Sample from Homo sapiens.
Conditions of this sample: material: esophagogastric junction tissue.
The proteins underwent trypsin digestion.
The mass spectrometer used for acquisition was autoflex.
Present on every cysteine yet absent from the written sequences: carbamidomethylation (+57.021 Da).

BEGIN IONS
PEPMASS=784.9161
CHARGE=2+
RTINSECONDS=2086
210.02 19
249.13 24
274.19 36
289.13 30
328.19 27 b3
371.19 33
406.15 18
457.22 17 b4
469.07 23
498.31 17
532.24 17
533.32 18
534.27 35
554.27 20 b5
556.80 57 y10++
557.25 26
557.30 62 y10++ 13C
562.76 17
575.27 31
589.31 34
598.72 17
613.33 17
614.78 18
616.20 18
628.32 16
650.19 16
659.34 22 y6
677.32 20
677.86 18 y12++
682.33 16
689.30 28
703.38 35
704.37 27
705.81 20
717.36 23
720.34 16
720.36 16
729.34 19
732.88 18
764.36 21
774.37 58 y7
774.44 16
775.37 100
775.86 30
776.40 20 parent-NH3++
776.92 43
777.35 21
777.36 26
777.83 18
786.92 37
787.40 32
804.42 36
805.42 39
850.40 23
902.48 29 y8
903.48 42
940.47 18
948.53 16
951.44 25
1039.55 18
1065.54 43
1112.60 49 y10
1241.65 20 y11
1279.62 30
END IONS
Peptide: DVIEPIKDNDAAIR
Assignment confidence: probable
Modifications: none
Monoisotopic mass: 1567.8206 Da
Error: -1.9 ppm
Explained intensity: 23%
Cleavages seen: 7 of 13
Protein: Methylenetetrahydrofolate reductase (NADPH) (MTHFR, P42898)
Location: 282-295
Protein's organism: Homo sapiens
Neutral mass: 1567.818 Da
Stretches of unproven order: D1-V2, N9-R14